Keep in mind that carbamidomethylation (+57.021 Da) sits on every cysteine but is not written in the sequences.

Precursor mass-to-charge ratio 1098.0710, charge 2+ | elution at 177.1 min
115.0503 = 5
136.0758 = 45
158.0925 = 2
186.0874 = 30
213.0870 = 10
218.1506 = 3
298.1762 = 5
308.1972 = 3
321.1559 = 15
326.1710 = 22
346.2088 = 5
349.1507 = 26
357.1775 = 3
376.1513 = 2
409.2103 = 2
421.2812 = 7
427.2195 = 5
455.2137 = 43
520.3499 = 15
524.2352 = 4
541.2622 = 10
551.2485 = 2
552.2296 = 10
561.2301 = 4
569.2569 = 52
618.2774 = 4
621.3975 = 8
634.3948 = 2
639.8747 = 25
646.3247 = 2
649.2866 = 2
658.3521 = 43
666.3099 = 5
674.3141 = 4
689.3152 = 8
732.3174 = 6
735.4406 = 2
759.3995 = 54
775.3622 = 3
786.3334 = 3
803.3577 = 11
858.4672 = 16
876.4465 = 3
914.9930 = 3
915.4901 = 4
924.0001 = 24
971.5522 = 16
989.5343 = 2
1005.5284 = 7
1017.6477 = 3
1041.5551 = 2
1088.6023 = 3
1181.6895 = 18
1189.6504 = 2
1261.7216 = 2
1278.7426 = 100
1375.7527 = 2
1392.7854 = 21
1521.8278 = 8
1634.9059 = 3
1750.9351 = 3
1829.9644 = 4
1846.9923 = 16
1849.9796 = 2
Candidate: [Carbamyl]-AAYPDLENPPLLVTPSQQAK
Conf.: confident
Runners-up: none
Calculated mass: 2194.1270 Da
Mass error: +0.2 ppm
Intensity explained: 89%
From protein: Arginine--tRNA ligase, cytoplasmic (RARS1, P54136)
Measured neutral mass: 2194.127 Da
Order not shown by the fragments: P4-D5, P10-L11, P15-Q17, A19-K20
Peak annotations: 1278.74 is y12; 759.40 is y7; 569.26 is int(PDLEN); 136.08 is imm. Y; 658.35 is y6; 455.21 is int(PDLE); 186.09 is b2; 349.15 is b3; 639.87 is y12²⁺; 924.00 is y17²⁺; 326.17 is int(PDL); 1392.79 is y13; 1181.69 is y11; 971.55 is y9; 1846.99 is y17; 858.47 is y8; 321.16 is a3; 520.35 is int(PPLLV); 803.36 is b7; 213.09 is int(PD); 1521.83 is y14; 621.40 is int(PPLLVT); 1005.53 is y18²⁺; 421.28 is int(PPLL); 298.18 is int(VTP); 346.21 is y3; 115.05 is b1; 666.31 is int(PDLENP); 674.31 is b6; 915.49 is y17-NH3²⁺; 561.23 is b5; 1829.96 is y17-NH3; 218.15 is y2; 914.99 is y17-H2O²⁺; 308.20 is int(PPL); 1634.91 is y15; 357.18 is int(LEN); 775.36 is a7; 1375.75 is y13-NH3; 1261.72 is y12-NH3; 158.09 is a2; 376.15 is int(YPD)

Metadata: Species: Homo sapiens. Recorded for this sample: material: cells; strain: 143B.TK- and its rho0 derivative (mixed); method: SILAC labelling, Q Exactive; silac mix: rho0 cells versus parental 143B.TK- cells. Protease used: trypsin. The experiment used HCD for fragmentation.